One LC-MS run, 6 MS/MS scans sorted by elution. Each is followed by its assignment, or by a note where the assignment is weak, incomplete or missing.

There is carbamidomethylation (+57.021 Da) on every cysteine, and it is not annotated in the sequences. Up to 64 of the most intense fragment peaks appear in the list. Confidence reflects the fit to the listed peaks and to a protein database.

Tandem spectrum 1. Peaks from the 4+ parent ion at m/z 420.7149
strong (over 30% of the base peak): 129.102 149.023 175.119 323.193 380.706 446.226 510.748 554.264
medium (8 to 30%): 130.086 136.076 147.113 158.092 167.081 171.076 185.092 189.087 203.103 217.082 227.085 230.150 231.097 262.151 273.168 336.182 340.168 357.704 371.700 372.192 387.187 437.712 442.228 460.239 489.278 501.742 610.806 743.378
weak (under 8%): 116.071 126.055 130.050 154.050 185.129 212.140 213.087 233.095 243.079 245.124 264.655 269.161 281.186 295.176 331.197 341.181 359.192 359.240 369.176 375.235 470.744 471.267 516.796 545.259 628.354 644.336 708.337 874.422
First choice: TKTEISEMN[Deamidated]RNISR 98%
Fragment assignments: 158.09 = y1-NH3+, 175.12 = y1+, 189.09 = int. SE-CO, 203.10 = int. TE-CO, 212.14 = b2-H2O+, 213.09 = int. TE-H2O, 217.08 = int. SE, 230.15 = b2+, 231.10 = int. TE, 245.12 = y2-NH3+, 262.15 = y2+, 323.19 = y5++, 331.20 = b3+, 341.18 = int. KTE-H2O, 359.19 = int. KTE, 371.70 = y6-H2O++, 372.19 = y6-NH3++, 375.24 = y3+, 380.71 = y6++, 437.71 = y7-NH3++, 442.23 = b4-H2O+, 446.23 = y7++, 460.24 = b4+, 471.27 = y4-H2O+, 489.28 = y4+, 501.74 = y8-H2O++, 510.75 = y8++, 545.26 = y9-H2O++, 554.26 = y9++, 610.81 = y10++, 628.35 = y5-NH3+, 743.38 = y6-NH3+, 874.42 = y7-NH3+

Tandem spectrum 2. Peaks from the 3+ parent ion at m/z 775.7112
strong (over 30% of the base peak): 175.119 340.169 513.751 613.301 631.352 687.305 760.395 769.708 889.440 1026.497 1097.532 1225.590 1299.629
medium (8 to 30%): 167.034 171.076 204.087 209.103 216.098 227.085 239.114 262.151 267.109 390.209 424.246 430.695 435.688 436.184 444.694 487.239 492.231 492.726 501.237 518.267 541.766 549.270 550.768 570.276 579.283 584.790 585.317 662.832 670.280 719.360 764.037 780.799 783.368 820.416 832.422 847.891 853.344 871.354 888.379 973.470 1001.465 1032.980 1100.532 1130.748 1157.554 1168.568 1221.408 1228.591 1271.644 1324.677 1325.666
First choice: QSAERN[Deamidated]SNLVGAAHEELQQSR 90% or QSAERNSN[Deamidated]LVGAAHEELQQSR 5%
Localization is not certain.
Fragment assignments (first sequence): 175.12 = y1+, 209.10 = int. AH, 216.10 = b2+, 239.11 = int. HE-CO, 262.15 = y2+, 267.11 = int. HE, 390.21 = y3+, 435.69 = b8-H2O++, 436.18 = b8-NH3++, 444.69 = b8++, 492.23 = b9-H2O++, 492.73 = b9-NH3++, 501.24 = b9++, 513.75 = y8++, 518.27 = y4+, 541.77 = b10-H2O++, 549.27 = y9++, 550.77 = b10++, 570.28 = b11-H2O++, 579.28 = b11++, 584.79 = y10++, 613.30 = y11++, 631.35 = y5+, 662.83 = y12++, 670.28 = b6-NH3+, 687.31 = b6+, 760.40 = y6+, 769.71 = prec-H2O+++, 783.37 = b15++, 847.89 = b16++, 871.35 = b8-NH3+, 888.38 = b8+, 889.44 = y7+, 973.47 = a9+, 1001.47 = b9+, 1026.50 = y8+, 1097.53 = y9+, 1100.53 = b10+, 1157.55 = b11+, 1168.57 = y10+, 1225.59 = y11+, 1228.59 = b12+, 1299.63 = b13+

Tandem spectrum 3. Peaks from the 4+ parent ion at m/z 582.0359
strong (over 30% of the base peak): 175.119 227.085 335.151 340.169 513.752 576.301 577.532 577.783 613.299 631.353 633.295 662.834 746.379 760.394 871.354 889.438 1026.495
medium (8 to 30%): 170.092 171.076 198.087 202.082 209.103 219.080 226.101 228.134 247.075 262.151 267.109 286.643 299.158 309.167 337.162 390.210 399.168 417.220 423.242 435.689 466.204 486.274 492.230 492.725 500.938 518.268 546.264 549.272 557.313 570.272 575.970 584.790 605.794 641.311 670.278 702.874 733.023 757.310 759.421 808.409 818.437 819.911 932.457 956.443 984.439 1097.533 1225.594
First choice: QSAERN[Deamidated]SNLVGAAHEELQQSR 50% or QSAER[Deamidated]NSNLVGAAHEELQQSR 45%
Localization is not certain.
Fragment assignments (first sequence): 175.12 = y1+, 198.09 = b2-H2O+, 202.08 = int. SN, 209.10 = int. AH, 228.13 = int. NL, 262.15 = y2+, 267.11 = int. HE, 286.64 = b5++, 335.15 = b6-H2O++, 337.16 = int. GAAH, 390.21 = y3+, 435.69 = b8-H2O++, 492.23 = b9-H2O++, 492.73 = b9-NH3++, 513.75 = y8++, 518.27 = y4+, 549.27 = y9++, 570.27 = b11-H2O++, 577.53 = prec-H2O++++, 577.78 = prec-NH3++++, 584.79 = y10++, 605.79 = b12-H2O++, 613.30 = y11++, 631.35 = y5+, 641.31 = b13-H2O++, 662.83 = y12++, 670.28 = b6-NH3+, 733.02 = y20+++, 757.31 = b7-NH3+, 760.39 = y6+, 819.91 = y15++, 871.35 = b8-NH3+, 889.44 = y7+, 984.44 = b9-NH3+, 1026.50 = y8+, 1097.53 = y9+, 1225.59 = y11+

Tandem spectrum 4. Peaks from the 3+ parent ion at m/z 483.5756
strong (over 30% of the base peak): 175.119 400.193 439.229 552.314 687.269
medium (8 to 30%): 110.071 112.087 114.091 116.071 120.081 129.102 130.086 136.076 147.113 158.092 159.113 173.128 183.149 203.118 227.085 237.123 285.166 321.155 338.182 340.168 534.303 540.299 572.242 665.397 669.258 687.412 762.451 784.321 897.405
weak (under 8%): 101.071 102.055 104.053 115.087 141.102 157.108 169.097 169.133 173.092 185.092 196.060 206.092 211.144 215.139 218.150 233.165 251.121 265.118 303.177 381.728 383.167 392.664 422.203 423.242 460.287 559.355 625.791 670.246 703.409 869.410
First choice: RQN[Deamidated]GDDPLLTYR 99%
Fragment assignments: 101.07 = imm. Q, 112.09 = imm. R-NH3, 136.08 = imm. Y, 157.11 = y1-H2O+, 158.09 = y1-NH3+, 175.12 = y1+, 183.15 = int. PL-CO, 211.14 = int. PL, 215.14 = int. LT, 237.12 = int. TY-CO, 265.12 = int. TY, 285.17 = b2+, 321.16 = y2-NH3+, 338.18 = y2+, 381.73 = y6++, 383.17 = b3-NH3+, 392.66 = b7++, 400.19 = b3+, 422.20 = y3-NH3+, 439.23 = y3+, 534.30 = y4-H2O+, 552.31 = y4+, 572.24 = b5+, 665.40 = y5+, 669.26 = b6-H2O+, 670.25 = b6-NH3+, 687.27 = b6+, 762.45 = y6+, 784.32 = b7+, 869.41 = a8+, 897.41 = b8+

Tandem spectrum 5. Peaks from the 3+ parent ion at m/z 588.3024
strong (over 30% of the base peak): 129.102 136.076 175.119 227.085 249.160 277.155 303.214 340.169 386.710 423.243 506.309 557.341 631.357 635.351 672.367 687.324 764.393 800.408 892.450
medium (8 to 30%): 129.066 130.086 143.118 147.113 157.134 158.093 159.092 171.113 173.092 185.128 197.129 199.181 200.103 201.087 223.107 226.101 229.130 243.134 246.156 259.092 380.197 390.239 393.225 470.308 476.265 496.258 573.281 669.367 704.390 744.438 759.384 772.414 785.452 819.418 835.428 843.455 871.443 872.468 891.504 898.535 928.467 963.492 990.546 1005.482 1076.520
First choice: MAVRN[Deamidated]NLAGAEELFAR 85% or MAVRNN[Deamidated]LAGAEELFAR 10%
Localization is not certain.
Fragment assignments (first sequence): 158.09 = y1-NH3+, 175.12 = y1+, 200.10 = int. AGA, 229.13 = y2-NH3+, 246.16 = y2+, 393.23 = y3+, 506.31 = y4+, 573.28 = b5+, 635.35 = y5+, 687.32 = b6+, 764.39 = y6+, 772.41 = a7+, 800.41 = b7+, 835.43 = y7+, 843.46 = a8+, 871.44 = b8+, 892.45 = y8+, 928.47 = b9+, 963.49 = y9+

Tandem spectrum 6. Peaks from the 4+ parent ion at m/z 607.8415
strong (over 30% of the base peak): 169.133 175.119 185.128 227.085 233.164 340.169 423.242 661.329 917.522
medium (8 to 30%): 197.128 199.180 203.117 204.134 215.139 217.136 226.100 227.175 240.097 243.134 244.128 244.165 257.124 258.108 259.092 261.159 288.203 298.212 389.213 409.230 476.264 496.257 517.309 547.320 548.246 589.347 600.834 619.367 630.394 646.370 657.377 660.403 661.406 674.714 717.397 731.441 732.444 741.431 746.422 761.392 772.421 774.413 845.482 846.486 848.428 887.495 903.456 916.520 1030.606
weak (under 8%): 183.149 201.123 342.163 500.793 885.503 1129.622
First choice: FLEQQN[Deamidated]KILLAELEQLKGQGK 85% or FLEQQ[Deamidated]NKILLAELEQLKGQGK 5% or FLEQ[Deamidated]QNKILLAELEQLKGQGK 5%
Localization is not certain.
Fragment assignments (first sequence): 204.13 = y2+, 233.16 = a2+, 261.16 = b2+, 389.21 = y4+, 500.79 = y9++, 517.31 = y5+, 600.83 = y11++, 630.39 = y6+, 657.38 = y12++, 741.43 = y7-NH3+, 887.50 = y8+, 1129.62 = y10+

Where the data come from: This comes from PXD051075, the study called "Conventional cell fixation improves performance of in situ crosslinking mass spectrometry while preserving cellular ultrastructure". Organisms in this study: Escherichia coli and Homo sapiens. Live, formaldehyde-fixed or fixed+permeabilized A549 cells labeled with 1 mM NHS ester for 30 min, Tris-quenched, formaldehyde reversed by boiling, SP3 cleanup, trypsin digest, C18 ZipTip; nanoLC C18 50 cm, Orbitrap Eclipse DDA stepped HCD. The sample: strain: A549; material: cells; treatment: 4% formaldehyde fixation + 0.1% Triton X-100 permeabilization; dose: 1 mM labeling reagent; time: 30 min labeling; medium: Ham's F-12K with 10% FBS. Peptides were generated by digestion with trypsin. Precursors were fragmented using HCD; instrument: Orbitrap Eclipse.